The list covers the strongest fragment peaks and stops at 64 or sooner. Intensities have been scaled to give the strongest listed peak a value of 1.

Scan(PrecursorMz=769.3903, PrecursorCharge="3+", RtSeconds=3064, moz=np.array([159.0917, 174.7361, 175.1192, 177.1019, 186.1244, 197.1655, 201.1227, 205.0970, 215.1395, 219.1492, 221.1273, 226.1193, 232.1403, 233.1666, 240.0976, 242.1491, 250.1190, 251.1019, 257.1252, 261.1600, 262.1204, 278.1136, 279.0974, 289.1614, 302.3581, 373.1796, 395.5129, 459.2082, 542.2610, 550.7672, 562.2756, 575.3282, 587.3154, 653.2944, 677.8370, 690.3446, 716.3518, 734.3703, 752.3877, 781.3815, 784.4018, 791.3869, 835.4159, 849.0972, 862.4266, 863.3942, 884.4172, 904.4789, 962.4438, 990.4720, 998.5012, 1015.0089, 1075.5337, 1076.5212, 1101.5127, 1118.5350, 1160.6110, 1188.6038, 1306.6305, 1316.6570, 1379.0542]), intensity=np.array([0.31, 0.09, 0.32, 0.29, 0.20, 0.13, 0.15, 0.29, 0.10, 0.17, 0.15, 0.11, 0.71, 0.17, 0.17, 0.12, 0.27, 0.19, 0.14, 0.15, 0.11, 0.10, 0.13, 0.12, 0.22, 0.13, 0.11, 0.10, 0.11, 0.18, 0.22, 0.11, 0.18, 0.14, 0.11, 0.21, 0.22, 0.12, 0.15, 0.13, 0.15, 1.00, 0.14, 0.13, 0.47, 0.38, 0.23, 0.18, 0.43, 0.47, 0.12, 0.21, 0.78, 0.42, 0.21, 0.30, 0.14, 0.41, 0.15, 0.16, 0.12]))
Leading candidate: NYAGRWDVLIQQATQC[Carbamidomethyl]LNR
Posterior probability: 99%
PTMs: carbamidomethylation on C16 | Intensity explained: 50% | Backbone bonds with an ion: 12 of 18 | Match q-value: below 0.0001 | From protein: Heterogeneous nuclear ribonucleoprotein U-like protein 1 (HNRNPUL1, Q9BUJ2) | Protein positions: 472-490 | Organism: Homo sapiens | Neutral mass: 2305.149 Da | Order not fixed by the main ion series: N1-Y2, A3-R5, W6-D7, Q15-L17
Peak identities: 175.1192 [y1], 289.1614 [y2], 690.3446 [y5], 791.3869 [y6], 862.4266 [y7], 990.4720 [y8], 1118.5350 [y9], 1015.0089 [y17++], 278.1136 [b2], 562.2756 [b5], 863.3942 [b7], 962.4438 [b8], 1075.5337 [b9], 1188.6038 [b10], 1316.6570 [b11], 1101.5127 [y9-NH3], 550.7672 [y9-H2O++], 250.1190 [a2], 242.1491 [internal IQ], 257.1252 [internal QQ], 159.0917 [immonium W]

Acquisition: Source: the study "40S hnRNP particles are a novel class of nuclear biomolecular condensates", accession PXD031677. Source species: Homo sapiens. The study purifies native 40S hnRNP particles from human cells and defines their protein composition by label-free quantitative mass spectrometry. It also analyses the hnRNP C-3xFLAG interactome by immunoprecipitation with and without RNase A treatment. The digesting enzyme was trypsin.